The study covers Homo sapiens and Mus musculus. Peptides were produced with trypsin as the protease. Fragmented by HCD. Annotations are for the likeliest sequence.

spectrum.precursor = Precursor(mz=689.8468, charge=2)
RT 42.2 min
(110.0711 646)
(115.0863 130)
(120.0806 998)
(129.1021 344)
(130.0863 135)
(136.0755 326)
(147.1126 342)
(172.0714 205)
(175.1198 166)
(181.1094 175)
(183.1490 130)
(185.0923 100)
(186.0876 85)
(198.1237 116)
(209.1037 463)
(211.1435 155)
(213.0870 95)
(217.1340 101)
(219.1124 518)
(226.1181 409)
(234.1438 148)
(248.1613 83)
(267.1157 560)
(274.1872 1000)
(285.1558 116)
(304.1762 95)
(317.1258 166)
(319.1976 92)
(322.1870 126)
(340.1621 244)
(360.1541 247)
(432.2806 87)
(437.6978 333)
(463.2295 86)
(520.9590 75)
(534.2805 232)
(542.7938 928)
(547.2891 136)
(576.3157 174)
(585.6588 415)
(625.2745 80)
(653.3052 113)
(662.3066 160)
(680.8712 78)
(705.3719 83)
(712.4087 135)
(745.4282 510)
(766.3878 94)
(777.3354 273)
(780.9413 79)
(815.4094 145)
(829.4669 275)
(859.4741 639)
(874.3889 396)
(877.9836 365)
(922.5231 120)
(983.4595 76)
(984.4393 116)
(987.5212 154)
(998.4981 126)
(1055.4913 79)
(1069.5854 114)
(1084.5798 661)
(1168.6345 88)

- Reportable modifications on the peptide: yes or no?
  No, there is none to report.

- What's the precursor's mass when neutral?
  Result 1377.679 Da; calc: (m/z − 1.00728) × 2.

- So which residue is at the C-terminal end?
  That is lysine (K).

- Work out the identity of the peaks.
  147.1126 (y1); 248.1613 (y2); 319.1976 (y3); 432.2806 (y4); 745.4282 (y7); 859.4741 (y8); 987.5212 (y9); 1084.5798 (y10); 542.7938 (y10 2+); 129.1021 (y1-H2O); 130.0863 (y1-NH3); 534.2805 (y10-NH3 2+); 267.1157 (a2); 340.1621 (internal PQN); 653.3052 (internal PQNPCI); 136.0755 (Imm-Y)

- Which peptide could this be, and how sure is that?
  1) YMPQNPCIIATK 99%

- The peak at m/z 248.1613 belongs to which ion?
  The identity of the m/z 248.1613 peak is y2: the last 2 residues (TK), charge 1+.

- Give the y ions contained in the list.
  y1, y2, y3, y4, y7, y8, y9 and y10.

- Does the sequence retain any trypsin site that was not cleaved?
  No, none.

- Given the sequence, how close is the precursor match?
  A theoretical m/z of 689.8465 puts the error at +0.4 ppm.